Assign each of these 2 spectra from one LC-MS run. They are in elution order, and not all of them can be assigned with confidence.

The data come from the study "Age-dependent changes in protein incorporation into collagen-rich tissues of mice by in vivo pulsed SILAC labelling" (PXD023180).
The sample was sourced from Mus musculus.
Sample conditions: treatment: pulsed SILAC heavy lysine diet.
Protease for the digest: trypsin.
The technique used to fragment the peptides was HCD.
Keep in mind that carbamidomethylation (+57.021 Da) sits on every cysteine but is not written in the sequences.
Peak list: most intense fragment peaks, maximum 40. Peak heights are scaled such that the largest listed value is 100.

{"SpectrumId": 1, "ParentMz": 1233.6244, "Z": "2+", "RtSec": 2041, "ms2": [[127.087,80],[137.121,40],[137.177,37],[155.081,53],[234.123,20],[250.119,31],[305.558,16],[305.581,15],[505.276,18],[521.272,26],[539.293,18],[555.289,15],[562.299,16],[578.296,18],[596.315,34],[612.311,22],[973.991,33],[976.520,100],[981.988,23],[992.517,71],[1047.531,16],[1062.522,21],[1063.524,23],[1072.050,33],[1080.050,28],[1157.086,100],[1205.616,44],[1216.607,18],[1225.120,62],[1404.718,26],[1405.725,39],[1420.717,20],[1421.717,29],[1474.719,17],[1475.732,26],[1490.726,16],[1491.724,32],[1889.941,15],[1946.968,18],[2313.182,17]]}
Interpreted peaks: none made
Putative peptide: not identified

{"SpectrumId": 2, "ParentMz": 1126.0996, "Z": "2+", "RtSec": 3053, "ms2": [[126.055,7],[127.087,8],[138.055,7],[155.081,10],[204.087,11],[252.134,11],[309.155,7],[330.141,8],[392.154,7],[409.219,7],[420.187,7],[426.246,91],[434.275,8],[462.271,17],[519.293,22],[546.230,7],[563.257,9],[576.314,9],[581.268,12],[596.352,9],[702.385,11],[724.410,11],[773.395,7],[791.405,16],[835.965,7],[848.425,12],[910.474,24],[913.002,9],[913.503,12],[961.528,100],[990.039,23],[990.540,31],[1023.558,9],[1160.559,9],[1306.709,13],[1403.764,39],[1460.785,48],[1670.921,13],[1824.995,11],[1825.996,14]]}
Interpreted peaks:
426.246,y4
596.352,y6 +GI
724.410,y7 +Q
910.474,y9 +GE
1023.558,y10 +I
1306.709,y13 +P(+15.99)GL
1403.764,y14 +P
702.385,y14^2
1460.785,y15 +G
1670.921,y17 +PI
835.965,y17^2
1824.995,y19 +PG
913.002,y19^2
961.528,y20^2 +P
990.039,y21^2 +G
330.141,b4
581.268,b7 +PPG
791.405,b9 +PI
848.425,b10 +G
409.219,y4-NH3
563.257,b7-H2O
773.395,b9-H2O
127.087,int. GP-CO
155.081,int. GP
252.134,int. GPP
309.155,int. GPPG
462.271,int. PPGPI
519.293,int. PPGPIG
913.503,y19^2 M+1
990.540,y21^2 M+1
1825.996,y19 M+1
Putative peptide: GSQGPPGPIGPP(+15.99)GLIGEQGIPGPR
Confidence: tentative, 40%